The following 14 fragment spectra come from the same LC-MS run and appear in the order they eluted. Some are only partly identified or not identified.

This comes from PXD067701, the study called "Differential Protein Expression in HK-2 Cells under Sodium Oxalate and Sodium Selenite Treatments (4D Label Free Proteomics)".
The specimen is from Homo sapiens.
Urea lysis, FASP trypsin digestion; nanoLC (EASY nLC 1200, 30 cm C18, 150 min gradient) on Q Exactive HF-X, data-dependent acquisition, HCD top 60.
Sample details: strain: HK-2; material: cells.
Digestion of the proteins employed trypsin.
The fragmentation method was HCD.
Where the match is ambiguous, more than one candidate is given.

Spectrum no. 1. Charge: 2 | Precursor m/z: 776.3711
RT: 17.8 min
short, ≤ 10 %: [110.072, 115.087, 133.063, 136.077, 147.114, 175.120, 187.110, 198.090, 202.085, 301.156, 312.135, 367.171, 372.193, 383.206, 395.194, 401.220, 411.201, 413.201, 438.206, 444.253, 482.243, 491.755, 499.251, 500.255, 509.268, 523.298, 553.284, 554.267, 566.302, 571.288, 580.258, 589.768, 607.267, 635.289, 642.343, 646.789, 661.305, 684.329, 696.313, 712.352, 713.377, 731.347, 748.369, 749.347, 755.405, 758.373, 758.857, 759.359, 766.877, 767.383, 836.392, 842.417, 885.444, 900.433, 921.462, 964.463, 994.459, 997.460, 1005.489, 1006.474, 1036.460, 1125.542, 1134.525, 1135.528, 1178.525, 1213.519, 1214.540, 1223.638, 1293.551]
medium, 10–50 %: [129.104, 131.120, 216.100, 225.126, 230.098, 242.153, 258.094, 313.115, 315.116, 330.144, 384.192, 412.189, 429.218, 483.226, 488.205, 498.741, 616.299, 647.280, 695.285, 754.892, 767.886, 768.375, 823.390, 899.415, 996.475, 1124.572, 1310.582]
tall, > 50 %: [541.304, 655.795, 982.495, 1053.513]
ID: LQPC[Carbamidomethyl]GPPADKPEEN
Confidence: confident, 99%
Theoretical neutral mass: 1550.7035 Da
Precursor mass error: +15.5 ppm
Backbone bonds with an ion: 7 of 13
Fragment annotation: {"y12++": 655.795, "y12+": 1310.582, "b2+": 242.153, "y9+": 996.475, "int PC[Carbamidomethyl]G": 315.116, "y12-NH3++": 647.280, "y4+": 488.205, "b2-NH3+": 225.126, "y8+": 899.415, "y5+": 616.299, "y9++": 498.741, "y12-NH3+": 1293.551, "y11+": 1213.519, "y11++": 607.267, "y12-H2O++": 646.789, "y10-NH3+": 1036.460, "y1+": 133.063, "int PC[Carbamidomethyl]GPPA": 580.258}

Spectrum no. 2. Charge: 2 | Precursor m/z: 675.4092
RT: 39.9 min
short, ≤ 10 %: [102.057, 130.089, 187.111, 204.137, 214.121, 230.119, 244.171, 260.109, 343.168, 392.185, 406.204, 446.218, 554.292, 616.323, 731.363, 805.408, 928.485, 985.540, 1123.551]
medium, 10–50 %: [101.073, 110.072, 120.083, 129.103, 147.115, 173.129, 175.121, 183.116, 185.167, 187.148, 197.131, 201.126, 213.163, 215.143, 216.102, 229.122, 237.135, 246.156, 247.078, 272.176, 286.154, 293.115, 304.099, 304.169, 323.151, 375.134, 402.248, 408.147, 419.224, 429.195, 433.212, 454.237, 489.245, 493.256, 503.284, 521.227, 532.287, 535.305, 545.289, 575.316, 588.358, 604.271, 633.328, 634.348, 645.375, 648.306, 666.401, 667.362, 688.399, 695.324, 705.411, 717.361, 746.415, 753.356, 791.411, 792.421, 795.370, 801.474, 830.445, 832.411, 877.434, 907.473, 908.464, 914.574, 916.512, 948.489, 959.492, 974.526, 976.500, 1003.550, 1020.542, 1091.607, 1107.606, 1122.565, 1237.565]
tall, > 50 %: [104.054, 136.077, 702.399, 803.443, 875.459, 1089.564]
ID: QGHLLLIGVSGAGK
Confidence: probable, 85%
Theoretical neutral mass: 1348.7827 Da
Precursor mass error: +15.7 ppm
Backbone bonds with an ion: 8 of 13
Fragment annotation: {"b6-NH3+": 645.375, "imm. H": 110.072, "y1-H2O+": 129.103, "y1+": 147.115, "precursor-H2O++": 666.401, "b5-NH3+": 532.287, "y9+": 801.474, "b3+": 323.151, "y5+": 419.224, "y7+": 575.316, "y10+": 914.574, "y8+": 688.399, "a1+": 101.073, "y2-NH3+": 187.111, "y1-NH3+": 130.089, "y2+": 204.137}

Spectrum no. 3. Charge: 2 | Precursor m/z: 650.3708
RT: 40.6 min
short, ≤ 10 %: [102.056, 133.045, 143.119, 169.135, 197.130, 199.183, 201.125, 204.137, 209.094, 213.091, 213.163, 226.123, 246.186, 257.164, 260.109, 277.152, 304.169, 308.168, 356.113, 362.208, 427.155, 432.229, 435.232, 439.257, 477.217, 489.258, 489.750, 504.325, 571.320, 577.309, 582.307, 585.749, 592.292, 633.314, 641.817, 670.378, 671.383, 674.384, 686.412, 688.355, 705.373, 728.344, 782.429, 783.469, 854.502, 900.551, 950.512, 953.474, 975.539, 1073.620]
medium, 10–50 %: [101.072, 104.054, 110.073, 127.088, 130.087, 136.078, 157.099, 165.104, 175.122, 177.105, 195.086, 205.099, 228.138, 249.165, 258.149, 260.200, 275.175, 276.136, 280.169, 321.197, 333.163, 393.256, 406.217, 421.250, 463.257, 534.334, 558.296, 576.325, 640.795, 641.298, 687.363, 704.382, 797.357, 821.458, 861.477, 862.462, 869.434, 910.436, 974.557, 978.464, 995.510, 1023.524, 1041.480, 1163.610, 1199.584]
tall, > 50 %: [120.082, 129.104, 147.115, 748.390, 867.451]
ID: EPVLLVGETGTGK
Confidence: confident, 99%
Theoretical neutral mass: 1298.7082 Da
Precursor mass error: +14.5 ppm
Backbone bonds with an ion: 9 of 12
Fragment annotation: {"y8+": 748.390, "y1-H2O+": 129.104, "y1+": 147.115, "b4-H2O+": 421.250, "y9+": 861.477, "y1-NH3+": 130.087, "y10+": 974.557, "y5+": 463.257, "b5-H2O+": 534.334, "b4+": 439.257, "y6+": 592.292, "a1+": 102.056, "y2+": 204.137, "y11+": 1073.620, "b3-H2O+": 308.168, "y4+": 362.208, "b2-H2O+": 209.094}

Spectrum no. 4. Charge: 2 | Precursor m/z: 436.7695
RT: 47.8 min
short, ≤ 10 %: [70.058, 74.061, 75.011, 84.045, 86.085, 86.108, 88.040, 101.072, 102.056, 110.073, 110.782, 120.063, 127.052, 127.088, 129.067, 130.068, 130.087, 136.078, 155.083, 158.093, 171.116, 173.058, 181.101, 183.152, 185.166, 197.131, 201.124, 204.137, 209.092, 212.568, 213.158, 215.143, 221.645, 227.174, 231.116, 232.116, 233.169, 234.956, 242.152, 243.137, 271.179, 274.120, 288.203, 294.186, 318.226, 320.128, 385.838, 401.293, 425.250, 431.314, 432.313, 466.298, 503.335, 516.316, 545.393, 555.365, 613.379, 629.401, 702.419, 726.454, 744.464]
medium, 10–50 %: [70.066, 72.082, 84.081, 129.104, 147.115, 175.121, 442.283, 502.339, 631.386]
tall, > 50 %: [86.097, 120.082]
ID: GALETLLR
Confidence: confident, 99%
Theoretical neutral mass: 871.5127 Da
Precursor mass error: +13.4 ppm
Backbone bonds with an ion: 6 of 7
Fragment annotation: {"imm. L/I": 86.097, "y5+": 631.386, "y4+": 502.339, "y1+": 175.121, "a2+": 101.072, "imm. E": 102.056, "imm. E-H2O": 84.045, "b2+": 129.067, "y6+": 744.464, "b3+": 242.152, "y2+": 288.203, "y5-H2O+": 613.379, "y3+": 401.293, "imm. T": 74.061, "y1-NH3+": 158.093, "y6-H2O+": 726.454, "y2-NH3+": 271.179}

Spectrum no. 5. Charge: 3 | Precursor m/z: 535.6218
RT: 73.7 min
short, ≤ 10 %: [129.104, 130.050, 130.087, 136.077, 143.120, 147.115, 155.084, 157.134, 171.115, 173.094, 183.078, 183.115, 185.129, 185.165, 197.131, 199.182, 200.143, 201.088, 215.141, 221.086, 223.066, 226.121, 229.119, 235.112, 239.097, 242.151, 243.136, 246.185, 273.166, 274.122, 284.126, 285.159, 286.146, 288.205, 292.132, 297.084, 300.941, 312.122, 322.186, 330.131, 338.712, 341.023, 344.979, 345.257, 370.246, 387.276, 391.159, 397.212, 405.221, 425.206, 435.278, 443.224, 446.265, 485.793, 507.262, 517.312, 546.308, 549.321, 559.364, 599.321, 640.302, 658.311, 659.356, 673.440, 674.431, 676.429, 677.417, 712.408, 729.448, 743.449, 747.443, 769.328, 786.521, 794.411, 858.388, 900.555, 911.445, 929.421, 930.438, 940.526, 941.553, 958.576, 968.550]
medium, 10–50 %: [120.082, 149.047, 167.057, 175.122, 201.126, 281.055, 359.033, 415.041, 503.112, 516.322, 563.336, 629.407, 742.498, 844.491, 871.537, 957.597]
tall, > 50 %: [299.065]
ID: EDDKVAEAAIQIFR
Confidence: likely, 80%
Fragment annotation: {"imm. F": 120.082, "y4+": 563.336, "y1+": 175.122, "y3+": 435.278, "y2+": 322.186, "b9+": 929.421, "y4-NH3+": 546.308, "y6+": 747.443, "b7-H2O+": 769.328, "b6-H2O+": 640.302, "b6+": 658.311, "b8+": 858.388, "y5++": 338.712}

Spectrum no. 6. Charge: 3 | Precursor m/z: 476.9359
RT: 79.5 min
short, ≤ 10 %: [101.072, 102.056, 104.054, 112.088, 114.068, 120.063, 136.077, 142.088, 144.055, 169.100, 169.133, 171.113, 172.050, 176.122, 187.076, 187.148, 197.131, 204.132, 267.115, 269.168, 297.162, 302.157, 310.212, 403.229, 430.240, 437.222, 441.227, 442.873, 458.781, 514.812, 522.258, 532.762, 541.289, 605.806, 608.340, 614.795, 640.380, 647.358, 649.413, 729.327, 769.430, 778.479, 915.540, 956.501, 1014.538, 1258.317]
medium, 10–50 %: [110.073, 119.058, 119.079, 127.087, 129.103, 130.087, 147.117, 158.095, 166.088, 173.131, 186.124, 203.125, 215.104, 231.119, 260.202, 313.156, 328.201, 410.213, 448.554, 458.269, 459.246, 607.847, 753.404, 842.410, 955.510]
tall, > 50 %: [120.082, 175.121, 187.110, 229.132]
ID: DVDAIHEYLLLK
Confidence: probable, 90%
Theoretical neutral mass: 1427.7660 Da
Precursor mass error: +13.9 ppm
Backbone bonds with an ion: 7 of 11
Fragment annotation: {"a2+": 187.110, "y7++": 458.269, "y1-H2O+": 129.103, "y1+": 147.117, "y10++": 607.847, "imm. H": 110.073, "y1-NH3+": 130.087, "y2+": 260.202, "b2+": 215.104, "y7+": 915.540, "y6+": 778.479, "imm. Y": 136.077, "y3++": 187.148, "imm. E": 102.056, "y8++": 514.812}

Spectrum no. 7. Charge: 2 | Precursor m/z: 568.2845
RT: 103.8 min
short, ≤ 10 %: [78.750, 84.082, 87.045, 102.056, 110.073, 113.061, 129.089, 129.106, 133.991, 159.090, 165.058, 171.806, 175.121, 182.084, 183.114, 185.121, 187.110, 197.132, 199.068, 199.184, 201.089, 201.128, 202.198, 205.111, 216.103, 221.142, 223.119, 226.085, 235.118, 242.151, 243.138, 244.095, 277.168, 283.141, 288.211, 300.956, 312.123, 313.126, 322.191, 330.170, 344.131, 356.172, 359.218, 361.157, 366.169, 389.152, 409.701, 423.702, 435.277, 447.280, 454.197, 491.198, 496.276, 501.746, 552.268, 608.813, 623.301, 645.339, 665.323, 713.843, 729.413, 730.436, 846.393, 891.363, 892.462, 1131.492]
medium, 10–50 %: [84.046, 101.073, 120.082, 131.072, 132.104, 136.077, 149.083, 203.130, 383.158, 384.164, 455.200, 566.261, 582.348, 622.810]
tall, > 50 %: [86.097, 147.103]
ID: ENYFFIFR
Confidence: likely, 75%
Fragment annotation: {"imm. L/I": 86.097, "imm. F": 120.082, "imm. Y": 136.077, "y4+": 582.348, "imm. E-H2O": 84.046, "y5+": 729.413, "y6+": 892.462, "y1+": 175.121, "b2+": 244.095, "a1+": 102.056, "y3+": 435.277, "y2+": 322.191, "b3-H2O+": 389.152, "b2-H2O+": 226.085, "a2+": 216.103}

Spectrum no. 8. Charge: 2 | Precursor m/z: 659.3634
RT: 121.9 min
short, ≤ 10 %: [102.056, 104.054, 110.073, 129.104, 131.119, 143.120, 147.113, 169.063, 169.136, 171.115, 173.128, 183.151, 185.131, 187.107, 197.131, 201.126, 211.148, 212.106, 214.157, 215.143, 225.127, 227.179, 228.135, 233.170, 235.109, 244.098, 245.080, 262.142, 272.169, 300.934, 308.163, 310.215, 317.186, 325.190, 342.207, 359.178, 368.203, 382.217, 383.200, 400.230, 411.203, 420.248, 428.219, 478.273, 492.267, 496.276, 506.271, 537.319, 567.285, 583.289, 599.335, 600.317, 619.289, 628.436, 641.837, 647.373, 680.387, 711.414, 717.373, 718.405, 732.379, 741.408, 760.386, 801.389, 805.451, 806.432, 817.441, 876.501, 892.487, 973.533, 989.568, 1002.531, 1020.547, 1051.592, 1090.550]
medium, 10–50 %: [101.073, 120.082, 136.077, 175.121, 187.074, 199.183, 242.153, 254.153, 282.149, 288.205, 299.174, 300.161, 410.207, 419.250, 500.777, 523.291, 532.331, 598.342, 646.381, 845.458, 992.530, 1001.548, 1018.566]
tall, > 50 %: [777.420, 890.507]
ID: EGLQLMNLMLR
Confidence: confident, 99%
Theoretical neutral mass: 1316.6945 Da
Precursor mass error: +13.5 ppm
Backbone bonds with an ion: 9 of 10
Fragment annotation: {"y6+": 777.420, "y7+": 890.507, "y8+": 1018.566, "y5+": 646.381, "b2+": 187.074, "b4-H2O+": 410.207, "y1+": 175.121, "imm. Q": 101.073, "int LQ": 242.153, "int GLQ": 299.174, "y3+": 419.250, "b3-H2O+": 282.149, "y8-NH3+": 1001.548, "y2+": 288.205, "b3+": 300.161, "y4+": 532.331, "b5-H2O+": 523.291, "b4+": 428.219, "a1+": 102.056, "int GL-CO": 143.120, "imm. M": 104.054, "int GL": 171.115, "b2-H2O+": 169.063, "int LQ-CO": 214.157, "y6-NH3+": 760.386, "int NL": 228.135, "int LMN": 359.178}

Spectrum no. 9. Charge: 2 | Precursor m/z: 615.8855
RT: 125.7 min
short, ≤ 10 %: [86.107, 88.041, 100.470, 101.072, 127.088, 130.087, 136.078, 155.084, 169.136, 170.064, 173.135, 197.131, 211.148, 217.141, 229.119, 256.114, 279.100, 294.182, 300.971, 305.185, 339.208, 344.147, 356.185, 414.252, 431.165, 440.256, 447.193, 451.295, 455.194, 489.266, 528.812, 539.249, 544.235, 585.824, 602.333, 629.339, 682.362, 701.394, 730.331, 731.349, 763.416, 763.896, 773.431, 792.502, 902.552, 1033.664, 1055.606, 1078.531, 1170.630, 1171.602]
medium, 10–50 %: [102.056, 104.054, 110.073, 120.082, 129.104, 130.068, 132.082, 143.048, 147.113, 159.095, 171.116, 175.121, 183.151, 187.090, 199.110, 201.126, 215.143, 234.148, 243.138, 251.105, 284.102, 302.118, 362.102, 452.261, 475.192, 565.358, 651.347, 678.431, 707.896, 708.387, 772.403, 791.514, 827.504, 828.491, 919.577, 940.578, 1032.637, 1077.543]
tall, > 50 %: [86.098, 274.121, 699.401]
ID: TPLQLLLFASK
Confidence: probable, 95%
Theoretical neutral mass: 1229.7384 Da
Precursor mass error: +14.7 ppm
Backbone bonds with an ion: 9 of 10
Fragment annotation: {"imm. L/I": 86.098, "y1-H2O+": 129.104, "y10++": 565.358, "y7+": 791.514, "imm. F": 120.082, "y8+": 919.577, "a2+": 171.116, "y6+": 678.431, "b2+": 199.110, "y4+": 452.261, "y1+": 147.113, "y2+": 234.148, "y3+": 305.185, "int PLQ": 339.208, "imm. Q": 101.072, "y8-NH3+": 902.552, "y1-NH3+": 130.087, "b4+": 440.256, "b3-H2O+": 294.182}

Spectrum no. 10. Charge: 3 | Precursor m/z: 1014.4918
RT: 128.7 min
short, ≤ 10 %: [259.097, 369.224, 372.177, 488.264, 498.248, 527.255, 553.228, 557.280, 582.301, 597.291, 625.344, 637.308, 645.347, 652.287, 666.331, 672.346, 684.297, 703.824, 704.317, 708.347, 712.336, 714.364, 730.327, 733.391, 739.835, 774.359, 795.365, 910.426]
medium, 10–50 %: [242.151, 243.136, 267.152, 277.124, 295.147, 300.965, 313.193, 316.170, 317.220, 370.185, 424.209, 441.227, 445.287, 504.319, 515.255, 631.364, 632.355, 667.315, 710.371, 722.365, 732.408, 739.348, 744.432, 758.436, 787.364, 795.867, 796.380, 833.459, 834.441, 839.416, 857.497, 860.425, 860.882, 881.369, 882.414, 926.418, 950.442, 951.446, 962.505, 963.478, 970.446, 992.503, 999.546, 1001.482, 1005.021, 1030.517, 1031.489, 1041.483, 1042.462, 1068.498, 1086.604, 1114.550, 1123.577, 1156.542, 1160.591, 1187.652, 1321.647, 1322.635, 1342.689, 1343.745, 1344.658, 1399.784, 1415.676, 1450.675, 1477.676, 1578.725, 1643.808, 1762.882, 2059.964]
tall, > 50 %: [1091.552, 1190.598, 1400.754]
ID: FFEEVNDPAKN[Deamidated]DALEMVEETTWQGLK
Confidence: possible, 50%
Lower-ranked matches: FFEEVNDPAKNDALEMVEETTWQGLK with an M+1 precursor - unlikely, 25%; FFEEVN[Deamidated]DPAKNDALEMVEETTWQGLK - unlikely, 5%
Fragment annotation (best match): {"y9+": 1091.552, "y10+": 1190.598, "y8+": 962.505, "y5+": 631.364, "y7+": 833.459, "y11+": 1321.647, "y6+": 732.408, "y3+": 317.220, "y12+": 1450.675, "a2+": 267.152, "b15++": 860.882, "b7+": 881.369, "b14-H2O++": 787.364, "y4+": 445.287, "b2+": 295.147, "b14++": 796.380, "b16++": 926.418, "b13++": 739.835, "b5+": 652.287, "b4+": 553.228, "b12++": 704.317}

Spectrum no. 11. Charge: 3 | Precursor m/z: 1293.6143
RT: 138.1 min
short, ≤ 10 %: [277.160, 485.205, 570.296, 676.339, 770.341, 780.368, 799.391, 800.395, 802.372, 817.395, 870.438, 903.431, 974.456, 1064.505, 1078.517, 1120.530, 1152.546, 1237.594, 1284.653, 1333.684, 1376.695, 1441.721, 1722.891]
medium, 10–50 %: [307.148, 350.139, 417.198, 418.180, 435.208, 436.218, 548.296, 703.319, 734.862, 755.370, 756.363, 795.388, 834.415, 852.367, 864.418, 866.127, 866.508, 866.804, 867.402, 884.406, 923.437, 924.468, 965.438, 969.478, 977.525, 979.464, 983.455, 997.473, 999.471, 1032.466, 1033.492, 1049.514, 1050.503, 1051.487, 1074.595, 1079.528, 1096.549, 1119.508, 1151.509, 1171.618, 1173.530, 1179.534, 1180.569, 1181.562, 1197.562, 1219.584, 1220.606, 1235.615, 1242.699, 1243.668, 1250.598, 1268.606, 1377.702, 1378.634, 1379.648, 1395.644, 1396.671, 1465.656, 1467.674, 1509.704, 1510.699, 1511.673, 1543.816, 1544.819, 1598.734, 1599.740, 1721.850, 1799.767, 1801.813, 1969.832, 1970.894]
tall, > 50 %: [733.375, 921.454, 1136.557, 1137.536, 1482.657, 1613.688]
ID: IYSYAGDNIVTAQAMYEGLWM[Oxidation]SC[Carbamidomethyl]VSQSTGQIQC[Carbamidomethyl]K with an M+3 precursor
Confidence: likely, 65%
Lower-ranked matches: IYSYAGDNIVTAQAM[Oxidation]YEGLWMSC[Carbamidomethyl]VSQSTGQIQC[Carbamidomethyl]K with an M+3 precursor - unlikely, 25%
Fragment annotation (best match): {"y10+": 1136.557, "y13+": 1482.657, "y8+": 921.454, "y6+": 733.375, "y3+": 435.208, "y7+": 834.415, "y2+": 307.148, "y4+": 548.296, "b9+": 997.473, "b13+": 1396.671, "y11+": 1235.615, "y12+": 1395.644, "y3-H2O+": 417.198, "y3-NH3+": 418.180, "y9+": 1049.514, "b10+": 1096.549, "y9-NH3+": 1032.466, "b10-NH3+": 1079.528, "b12-H2O+": 1250.598, "y10-NH3+": 1119.508, "b9-H2O+": 979.464, "b15+ isotope": 1599.740, "int YEG": 350.139, "b15+": 1598.734, "b13-NH3+": 1379.648, "y12-NH3+": 1378.634, "b12+": 1268.606, "b11+": 1197.562, "a9+": 969.478, "y13-NH3+": 1465.656, "b11-NH3+": 1180.569, "y5+": 676.339, "int YSYA": 485.205, "y7-NH3+": 817.395, "b7+": 770.341, "b10-H2O+": 1078.517, "b2+": 277.160, "y8-H2O+": 903.431}

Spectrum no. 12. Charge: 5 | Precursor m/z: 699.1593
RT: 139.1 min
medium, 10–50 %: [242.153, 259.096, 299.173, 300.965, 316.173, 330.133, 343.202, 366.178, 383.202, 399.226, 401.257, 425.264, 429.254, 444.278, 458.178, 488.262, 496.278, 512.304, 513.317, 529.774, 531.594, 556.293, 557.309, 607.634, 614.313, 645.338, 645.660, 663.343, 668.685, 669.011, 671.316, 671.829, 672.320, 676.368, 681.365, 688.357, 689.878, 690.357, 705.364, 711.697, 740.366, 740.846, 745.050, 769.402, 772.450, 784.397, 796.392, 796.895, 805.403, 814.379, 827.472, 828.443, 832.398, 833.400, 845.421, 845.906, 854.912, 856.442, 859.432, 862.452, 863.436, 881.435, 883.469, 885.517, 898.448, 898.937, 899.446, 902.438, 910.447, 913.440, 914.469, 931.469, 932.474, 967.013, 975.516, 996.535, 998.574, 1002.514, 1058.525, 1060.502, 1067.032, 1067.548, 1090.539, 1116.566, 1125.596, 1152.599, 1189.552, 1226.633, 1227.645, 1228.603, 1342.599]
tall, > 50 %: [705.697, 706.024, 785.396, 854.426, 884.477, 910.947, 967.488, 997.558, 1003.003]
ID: MALIQMGSVEEAVQALIDLHN[Deamidated]HDLGENHHLR
Confidence: probable, 90%
Theoretical neutral mass: 3490.7086 Da
Precursor mass error: +14.7 ppm
Backbone bonds with an ion: 21 of 30
Fragment annotation: {"y17++": 1003.003, "y15++": 910.947, "y22+++": 854.426, "y16++": 967.488, "b3+": 316.173, "y17+++": 669.011, "y18-NH3++": 1058.525, "y18++": 1067.032, "y13++": 796.895, "y16+++": 645.338, "b5+": 557.309, "b6-NH3+": 671.316, "y10++": 614.313, "y15+++": 607.634, "y18+++": 711.697, "y8+": 975.516, "b8+ isotope": 833.400, "b8+": 832.398, "b8-H2O+": 814.379, "b4+": 429.254, "y8++": 488.262, "y6+": 805.403, "b6+": 688.357, "y19++": 1116.566, "int AVQ": 299.173, "y15-NH3++": 902.438, "y11++": 671.829, "b10+": 1060.502, "b11+": 1189.552, "b9+ isotope": 932.474, "b9+": 931.469, "y3+": 425.264, "y5+": 676.368, "y11+": 1342.599, "y9+": 1090.539, "int EEA": 330.133, "int DLH": 366.178, "y13+++": 531.594, "a4+": 401.257}

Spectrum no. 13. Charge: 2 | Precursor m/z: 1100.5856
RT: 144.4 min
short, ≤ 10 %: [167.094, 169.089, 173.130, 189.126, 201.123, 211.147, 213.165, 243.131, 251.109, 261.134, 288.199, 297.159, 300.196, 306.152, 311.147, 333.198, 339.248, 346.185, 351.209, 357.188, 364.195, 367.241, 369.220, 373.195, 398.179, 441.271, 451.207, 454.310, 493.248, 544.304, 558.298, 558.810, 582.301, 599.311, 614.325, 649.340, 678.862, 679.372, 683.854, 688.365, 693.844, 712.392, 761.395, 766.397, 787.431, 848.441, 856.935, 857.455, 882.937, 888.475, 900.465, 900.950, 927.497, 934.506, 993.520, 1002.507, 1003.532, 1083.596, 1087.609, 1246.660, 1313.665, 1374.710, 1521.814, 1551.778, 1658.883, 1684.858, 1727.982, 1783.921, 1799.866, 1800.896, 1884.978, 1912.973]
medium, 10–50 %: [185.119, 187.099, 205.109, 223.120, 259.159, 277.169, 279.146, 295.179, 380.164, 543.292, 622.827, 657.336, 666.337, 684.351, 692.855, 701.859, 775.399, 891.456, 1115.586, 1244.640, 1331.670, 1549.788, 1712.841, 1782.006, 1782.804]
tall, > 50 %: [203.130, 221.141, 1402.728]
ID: ASLDRPFTNLESAFYSIVGL
Confidence: confident, 99%
Theoretical neutral mass: 2199.1212 Da
Precursor mass error: +16.1 ppm
Backbone bonds with an ion: 13 of 19
Fragment annotation: {"b13+": 1402.728, "b13-H2O++": 692.855, "b11+": 1244.640, "b12-H2O++": 657.336, "b14+": 1549.788, "b14++": 775.399, "b12++": 666.337, "b12+": 1331.670, "b15+": 1712.841, "b13++": 701.859, "b11++": 622.827, "b10+": 1115.586, "b16-NH3+": 1782.804, "b5+": 543.292, "y3+": 288.199, "b10++": 558.298, "b9+": 1002.507, "b16+": 1799.866, "a13+": 1374.710, "b14-H2O++": 766.397, "b17+": 1912.973, "b15++": 856.935, "a15+": 1684.858, "b8+": 888.475, "b7+": 787.431, "a17+": 1884.978, "int SIV": 300.196, "b12-H2O+": 1313.665, "y2+": 189.126}

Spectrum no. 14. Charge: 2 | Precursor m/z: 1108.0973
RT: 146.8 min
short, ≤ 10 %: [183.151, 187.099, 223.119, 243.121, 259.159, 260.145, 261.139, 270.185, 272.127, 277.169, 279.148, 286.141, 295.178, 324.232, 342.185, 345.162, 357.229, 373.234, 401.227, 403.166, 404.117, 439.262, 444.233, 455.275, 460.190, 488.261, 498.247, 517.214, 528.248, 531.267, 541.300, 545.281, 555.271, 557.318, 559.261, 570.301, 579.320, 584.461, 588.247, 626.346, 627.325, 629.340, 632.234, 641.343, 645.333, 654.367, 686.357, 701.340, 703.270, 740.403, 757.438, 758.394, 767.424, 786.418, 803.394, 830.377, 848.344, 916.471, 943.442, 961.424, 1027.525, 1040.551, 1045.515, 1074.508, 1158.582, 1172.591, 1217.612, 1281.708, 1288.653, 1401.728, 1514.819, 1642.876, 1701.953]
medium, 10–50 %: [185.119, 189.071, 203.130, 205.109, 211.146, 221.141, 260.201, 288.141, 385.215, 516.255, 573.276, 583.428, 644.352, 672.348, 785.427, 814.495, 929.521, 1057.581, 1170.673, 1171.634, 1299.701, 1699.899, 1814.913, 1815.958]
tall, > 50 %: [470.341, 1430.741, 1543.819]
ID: MGVLDGVLMELQDC[Carbamidomethyl]ALPLLK
Confidence: confident, 99%
Theoretical neutral mass: 2214.1462 Da
Precursor mass error: +15.3 ppm
Backbone bonds with an ion: 15 of 19
Fragment annotation: {"y4+": 470.341, "y13+": 1543.819, "y12+": 1430.741, "y11+": 1299.701, "b3+": 288.141, "y10+": 1170.673, "y9+": 1057.581, "b7+": 672.348, "y8+": 929.521, "b2+": 189.071, "y15+": 1699.899, "a7+": 644.352, "y7+": 814.495, "b5+": 516.255, "int GVLD": 385.215, "y2+": 260.201, "y5+": 583.428, "b6+": 573.276, "b8+": 785.427, "int LP": 211.146, "b6-H2O+": 555.271, "int LPL": 324.232, "y9-NH3+": 1040.551, "int DC[Carbamidomethyl]AL": 460.190, "y14+": 1642.876, "b4+": 401.227, "int DGV": 272.127, "int GVL": 270.185, "b10+": 1045.515, "b5-H2O+": 498.247, "b9+": 916.471, "a8+": 757.438, "int LQDC[Carbamidomethyl]": 517.214, "y11-H2O+": 1281.708, "a3+": 260.145, "int LP-CO": 183.151, "b8-H2O+": 767.424, "int C[Carbamidomethyl]AL": 345.162, "a6+": 545.281, "int LDG": 286.141, "y11-H2O++": 641.343, "b10-H2O+": 1027.525, "b11+": 1158.582, "a5+": 488.261}